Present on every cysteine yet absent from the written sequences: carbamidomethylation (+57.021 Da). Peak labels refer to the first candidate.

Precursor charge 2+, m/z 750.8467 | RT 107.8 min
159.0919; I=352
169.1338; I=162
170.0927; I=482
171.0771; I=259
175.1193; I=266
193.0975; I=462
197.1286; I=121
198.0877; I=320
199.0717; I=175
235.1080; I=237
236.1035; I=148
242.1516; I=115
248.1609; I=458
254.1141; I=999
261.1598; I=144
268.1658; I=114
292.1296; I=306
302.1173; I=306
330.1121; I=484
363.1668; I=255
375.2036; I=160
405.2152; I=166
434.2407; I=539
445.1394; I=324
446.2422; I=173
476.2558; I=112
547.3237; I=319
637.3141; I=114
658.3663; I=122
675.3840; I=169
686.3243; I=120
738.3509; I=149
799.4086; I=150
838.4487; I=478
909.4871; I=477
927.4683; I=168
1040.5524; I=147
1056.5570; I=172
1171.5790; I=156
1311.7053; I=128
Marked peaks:
* 248.1609 = y2 +TK
* 434.2407 = y3 +W
* 547.3237 = y4 +L
* 675.3840 = y5 +Q
* 838.4487 = y6 +Y
* 909.4871 = y7 +A
* 1056.5570 = y8 +F
* 1171.5790 = y9 +D
* 199.0717 = b2 +N[Ammonia-loss]T
* 330.1121 = b3 +M
* 445.1394 = b4 +D
* 446.2422 = y7-H2O^2
* 171.0771 = a2
* 302.1173 = a3
* 235.1080 = int(AY)
* 242.1516 = int(QL)
* 292.1296 = int(YQ)
* 363.1668 = int(AYQ)
* 405.2152 = int(YQL)
* 159.0919 = immonium W
Proposed sequence: N[Ammonia-loss]TMDFAYQLWTK - uncertain

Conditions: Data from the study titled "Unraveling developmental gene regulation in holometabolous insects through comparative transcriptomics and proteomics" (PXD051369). The sample originates from Bombyx mori. Proteins were proteolysed with trypsin. Spectra were acquired by HCD fragmentation; the instrument was Orbitrap Exploris 480.